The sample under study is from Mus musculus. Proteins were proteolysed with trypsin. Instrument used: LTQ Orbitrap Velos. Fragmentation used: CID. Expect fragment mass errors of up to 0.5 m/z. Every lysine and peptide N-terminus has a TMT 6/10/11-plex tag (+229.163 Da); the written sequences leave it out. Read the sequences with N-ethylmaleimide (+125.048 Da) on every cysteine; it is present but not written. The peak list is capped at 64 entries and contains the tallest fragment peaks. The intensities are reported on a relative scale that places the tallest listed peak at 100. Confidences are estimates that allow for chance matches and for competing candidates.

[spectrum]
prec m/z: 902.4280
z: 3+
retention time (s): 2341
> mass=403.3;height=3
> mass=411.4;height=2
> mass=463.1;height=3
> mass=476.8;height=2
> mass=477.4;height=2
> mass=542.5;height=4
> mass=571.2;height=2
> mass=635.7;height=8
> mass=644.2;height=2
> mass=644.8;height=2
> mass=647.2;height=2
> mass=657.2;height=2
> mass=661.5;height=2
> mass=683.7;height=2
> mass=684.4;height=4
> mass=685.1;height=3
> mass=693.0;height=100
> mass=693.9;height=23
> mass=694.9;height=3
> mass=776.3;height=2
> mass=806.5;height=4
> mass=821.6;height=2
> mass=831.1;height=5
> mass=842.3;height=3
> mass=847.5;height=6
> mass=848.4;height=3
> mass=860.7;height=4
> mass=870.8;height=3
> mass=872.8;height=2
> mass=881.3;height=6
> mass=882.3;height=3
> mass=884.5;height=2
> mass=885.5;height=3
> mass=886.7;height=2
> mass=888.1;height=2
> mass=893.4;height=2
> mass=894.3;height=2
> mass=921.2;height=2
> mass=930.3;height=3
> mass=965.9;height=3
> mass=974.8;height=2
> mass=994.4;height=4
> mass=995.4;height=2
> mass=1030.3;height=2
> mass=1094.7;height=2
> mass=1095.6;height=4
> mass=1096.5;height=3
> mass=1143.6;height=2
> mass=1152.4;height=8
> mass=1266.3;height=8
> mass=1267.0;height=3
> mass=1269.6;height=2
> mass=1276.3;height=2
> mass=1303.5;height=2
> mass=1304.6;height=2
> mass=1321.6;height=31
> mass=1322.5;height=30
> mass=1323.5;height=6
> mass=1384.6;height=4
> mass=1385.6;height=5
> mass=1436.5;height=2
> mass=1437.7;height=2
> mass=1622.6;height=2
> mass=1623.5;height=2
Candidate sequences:
#1 RHLANMMGEDPETFAEEDIDR 99%
Modifications: only the fixed ones
Precursor mass error: +7.3 ppm
Matched intensity: 59%
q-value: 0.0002
Source protein: Small ribosomal subunit protein uS9m (Mrps9, Q9D7N3)
Order taken from the database: R1-N5, G8-E9, P11-E12, F14-A15, I19-D20
Matched peaks: 403.3 y3, 411.4 b5++, 542.5 b7++, 635.7 b9++, 693.0 b10++, 776.3 y6, 994.4 y8, 995.4 y8 iso1, 1030.3 b16++, 1094.7 b17++, 1095.6 y9, 1096.5 y9 iso1, 1266.3 b20++, 1269.6 b9, 1304.6 y11-NH3, 1321.6 y11, 1322.5 y11 iso1, 1384.6 b10, 1622.6 y14, 1623.5 y14 iso1